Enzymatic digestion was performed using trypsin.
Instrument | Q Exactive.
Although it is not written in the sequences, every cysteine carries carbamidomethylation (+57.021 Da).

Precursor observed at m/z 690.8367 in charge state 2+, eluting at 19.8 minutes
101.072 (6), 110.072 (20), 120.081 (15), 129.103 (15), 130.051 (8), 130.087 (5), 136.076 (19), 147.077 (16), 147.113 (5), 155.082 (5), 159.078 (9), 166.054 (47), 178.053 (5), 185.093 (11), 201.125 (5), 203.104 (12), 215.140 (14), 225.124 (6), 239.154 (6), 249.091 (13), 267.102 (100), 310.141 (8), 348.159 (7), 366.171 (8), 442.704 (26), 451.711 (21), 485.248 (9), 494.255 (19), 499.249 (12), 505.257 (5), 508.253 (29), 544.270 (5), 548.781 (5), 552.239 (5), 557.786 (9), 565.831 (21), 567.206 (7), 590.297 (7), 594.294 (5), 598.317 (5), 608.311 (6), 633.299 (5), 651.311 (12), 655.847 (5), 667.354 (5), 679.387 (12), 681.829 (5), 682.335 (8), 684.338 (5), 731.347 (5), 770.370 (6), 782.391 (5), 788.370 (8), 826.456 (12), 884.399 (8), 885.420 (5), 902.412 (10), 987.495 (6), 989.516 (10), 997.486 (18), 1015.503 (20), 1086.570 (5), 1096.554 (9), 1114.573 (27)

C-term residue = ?
M, that is, methionine.

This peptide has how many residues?
It has 12 residues.

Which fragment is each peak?
* 267.102 = y2
* 166.054 = y1
* 508.253 = b9++
* 1114.573 = b10
* 442.704 = b8-H2O++
* 451.711 = b8++
* 1015.503 = b9
* 110.072 = imm(H)
* 997.486 = b9-H2O
* 215.140 = a2
* 249.091 = y2-H2O
* 499.249 = b9-H2O++
* 203.104 = y2-CH4SO
* 651.311 = b6
* 902.412 = b8
* 1096.554 = b10-H2O
* 557.786 = b10++
* 366.171 = y3
* 884.399 = b8-H2O
* 788.370 = b7
* 682.335 = prec-H2O++ isotope
* 348.159 = y3-H2O
* 225.124 = b2-H2O
* 608.311 = b11++
* 1086.570 = a10
* 548.781 = b10-H2O++
* 633.299 = b6-H2O
* 681.829 = prec-H2O++
* 201.125 = internal VT
* 552.239 = b5

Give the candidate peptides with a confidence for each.
#1 ELGDHVHNLVTM[+15.9949] - 0.99

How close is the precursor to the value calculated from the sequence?
Calculated m/z: 690.8325; error: +6.1 ppm.

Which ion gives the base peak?
The peak at m/z 267.102 is assigned to y2, which represents the last 2 residues (TM), charge 1+.

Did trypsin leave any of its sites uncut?
No missed cleavages.